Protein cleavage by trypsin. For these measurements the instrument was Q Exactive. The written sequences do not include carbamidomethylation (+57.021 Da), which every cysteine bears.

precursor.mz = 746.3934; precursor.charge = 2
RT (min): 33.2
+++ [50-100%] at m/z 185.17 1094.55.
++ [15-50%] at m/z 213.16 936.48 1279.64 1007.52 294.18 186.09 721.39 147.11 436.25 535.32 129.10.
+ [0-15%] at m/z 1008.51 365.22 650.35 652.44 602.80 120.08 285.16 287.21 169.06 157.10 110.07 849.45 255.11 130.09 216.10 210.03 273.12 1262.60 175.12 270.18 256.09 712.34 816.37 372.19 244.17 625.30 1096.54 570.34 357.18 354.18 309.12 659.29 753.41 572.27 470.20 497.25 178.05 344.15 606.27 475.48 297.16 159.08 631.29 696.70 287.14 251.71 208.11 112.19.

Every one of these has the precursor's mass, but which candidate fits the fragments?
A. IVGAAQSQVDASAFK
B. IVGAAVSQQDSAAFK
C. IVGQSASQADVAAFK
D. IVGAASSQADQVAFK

IVGQSASQADVAAFK, option C. b and y ions matched to peaks: 6 for A, 7 for B, 14 for C and 7 for D.

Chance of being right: 99%
Fragment ions: 120.08 [immonium F], 129.10 [y1-H2O], 130.09 [y1-NH3], 147.11 [y1], 157.10 [VG internal], 159.08 [SA internal], 185.17 [a2], 186.09 [GQ internal], 213.16 [b2], 216.10 [QS internal], 255.11 [GQS-H2O internal], 270.18 [b3], 273.12 [GQS internal], 285.16 [VGQ internal], 287.14 [QSA internal], 294.18 [y2], 344.15 [GQSA internal], 357.18 [ADVA internal], 365.22 [y3], 372.19 [VGQS internal], 436.25 [y4], 535.32 [y5], 602.80 [y12-H2O^2], 650.35 [y6], 721.39 [y7], 849.45 [y8], 936.48 [y9], 1007.52 [y10], 1094.55 [y11], 1262.60 [y13-NH3], 1279.64 [y13]